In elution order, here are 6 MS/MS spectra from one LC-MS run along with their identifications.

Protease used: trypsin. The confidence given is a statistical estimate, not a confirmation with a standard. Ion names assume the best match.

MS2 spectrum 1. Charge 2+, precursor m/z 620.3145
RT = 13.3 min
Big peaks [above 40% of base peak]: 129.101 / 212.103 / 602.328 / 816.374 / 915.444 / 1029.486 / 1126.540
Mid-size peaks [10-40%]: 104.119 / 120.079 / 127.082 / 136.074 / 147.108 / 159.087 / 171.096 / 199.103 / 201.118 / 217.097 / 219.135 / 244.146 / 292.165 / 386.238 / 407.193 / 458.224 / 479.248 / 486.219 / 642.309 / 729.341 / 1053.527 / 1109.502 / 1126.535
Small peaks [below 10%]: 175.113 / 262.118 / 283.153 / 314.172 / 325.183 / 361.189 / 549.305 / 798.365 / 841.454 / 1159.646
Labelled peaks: 129.101 y1-H2O; 136.074 Y immonium; 325.183 b3; 458.224 y9^2+; 479.248 y5; 642.309 y6; 729.341 y7; 798.365 y8-H2O; 816.374 y8; 915.444 y9; 1029.486 y10; 1109.502 y11-NH3; 1126.535 y11
Putative peptide: IPNVSSYTGSSK
P(correct): 0.99
Bonds covered: 7 of 11

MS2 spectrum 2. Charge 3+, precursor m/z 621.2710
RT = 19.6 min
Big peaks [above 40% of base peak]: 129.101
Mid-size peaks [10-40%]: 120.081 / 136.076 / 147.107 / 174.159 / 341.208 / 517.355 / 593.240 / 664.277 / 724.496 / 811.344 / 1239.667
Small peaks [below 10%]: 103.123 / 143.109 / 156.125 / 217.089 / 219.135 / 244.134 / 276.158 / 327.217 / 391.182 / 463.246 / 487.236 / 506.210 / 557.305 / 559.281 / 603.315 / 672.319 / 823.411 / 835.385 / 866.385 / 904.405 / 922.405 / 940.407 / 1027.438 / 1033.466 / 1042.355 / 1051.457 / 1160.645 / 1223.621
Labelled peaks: 120.081 F immonium; 129.101 y1-H2O; 136.076 Y immonium; 276.158 y2; 391.182 y3; 506.210 y4; 593.240 y5; 664.277 y6; 672.319 b6; 811.344 y7; 835.385 b7; 904.405 b8-H2O; 922.405 b8; 1051.457 b9
Putative peptide: GKLDEEYSEFASDDEK
P(correct): 0.99
Bonds covered: 9 of 15

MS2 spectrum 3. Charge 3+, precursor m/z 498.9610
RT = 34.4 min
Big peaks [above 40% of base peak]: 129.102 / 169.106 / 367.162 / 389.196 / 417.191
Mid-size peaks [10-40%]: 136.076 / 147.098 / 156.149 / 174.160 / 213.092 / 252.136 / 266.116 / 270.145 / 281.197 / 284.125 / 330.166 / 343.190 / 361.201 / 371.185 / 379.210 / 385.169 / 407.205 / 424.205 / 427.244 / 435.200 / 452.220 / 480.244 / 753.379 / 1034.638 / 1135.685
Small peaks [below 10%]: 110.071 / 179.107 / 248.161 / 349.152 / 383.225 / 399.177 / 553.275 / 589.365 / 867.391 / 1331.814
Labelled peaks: 110.071 H immonium; 129.102 y1-H2O; 136.076 Y immonium; 248.161 y2; 1034.638 y9; 1135.685 y10; 1331.814 y12
Putative peptide: YPVTPNHLILVTK
P(correct): 0.90
Bonds covered: 4 of 12

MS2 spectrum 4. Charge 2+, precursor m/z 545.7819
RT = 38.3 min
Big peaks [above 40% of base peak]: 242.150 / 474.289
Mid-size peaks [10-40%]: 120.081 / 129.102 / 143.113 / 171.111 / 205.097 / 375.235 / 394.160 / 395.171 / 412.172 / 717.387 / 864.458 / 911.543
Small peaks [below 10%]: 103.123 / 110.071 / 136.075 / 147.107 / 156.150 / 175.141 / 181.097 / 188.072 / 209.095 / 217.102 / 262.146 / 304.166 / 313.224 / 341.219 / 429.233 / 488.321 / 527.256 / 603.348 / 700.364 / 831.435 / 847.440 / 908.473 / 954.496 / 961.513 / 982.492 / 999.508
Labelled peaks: 120.081 F immonium; 209.095 b2-H2O; 375.235 y3; 488.321 y4; 603.348 y5; 700.364 y6-NH3; 717.387 y6; 847.440 y7-NH3; 864.458 y7; 961.513 y8
Putative peptide: EPFNDILSR
P(correct): 0.99
Bonds covered: 6 of 8

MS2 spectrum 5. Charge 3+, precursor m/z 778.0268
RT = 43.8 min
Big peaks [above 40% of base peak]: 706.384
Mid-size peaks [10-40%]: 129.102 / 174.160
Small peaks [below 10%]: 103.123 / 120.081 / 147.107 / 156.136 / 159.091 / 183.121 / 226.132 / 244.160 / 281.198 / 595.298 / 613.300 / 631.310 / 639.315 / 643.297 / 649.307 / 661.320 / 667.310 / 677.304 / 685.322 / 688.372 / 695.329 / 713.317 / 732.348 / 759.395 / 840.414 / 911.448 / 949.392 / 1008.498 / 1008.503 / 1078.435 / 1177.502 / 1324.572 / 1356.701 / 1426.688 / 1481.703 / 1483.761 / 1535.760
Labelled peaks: 120.081 F immonium; 129.102 y1-H2O; 840.414 y8; 911.448 y9; 949.392 b8; 1008.498 y10; 1078.435 b9; 1177.502 b10; 1324.572 b11
Putative peptide: [Gln->pyro-Glu]-QVEDEDHLEVFPAGSTYPSTK
P(correct): 0.90
Bonds covered: 6 of 20

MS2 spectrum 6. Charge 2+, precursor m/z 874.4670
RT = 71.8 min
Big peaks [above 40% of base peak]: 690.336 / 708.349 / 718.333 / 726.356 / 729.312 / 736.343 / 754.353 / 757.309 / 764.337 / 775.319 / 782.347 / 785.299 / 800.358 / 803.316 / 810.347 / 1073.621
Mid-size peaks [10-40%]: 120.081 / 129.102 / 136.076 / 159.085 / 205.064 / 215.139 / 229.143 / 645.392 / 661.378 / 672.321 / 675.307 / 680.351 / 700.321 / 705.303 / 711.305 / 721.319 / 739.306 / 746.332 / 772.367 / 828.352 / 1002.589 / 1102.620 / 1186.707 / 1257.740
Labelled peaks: 129.102 y1-H2O; 205.064 b2; 675.307 b7; 1002.589 y10; 1073.621 y11; 1186.707 y12; 1257.740 y13
Putative peptide: M[Oxidation]GSAQALAEVISGLGLSK
P(correct): 0.90
Bonds covered: 5 of 17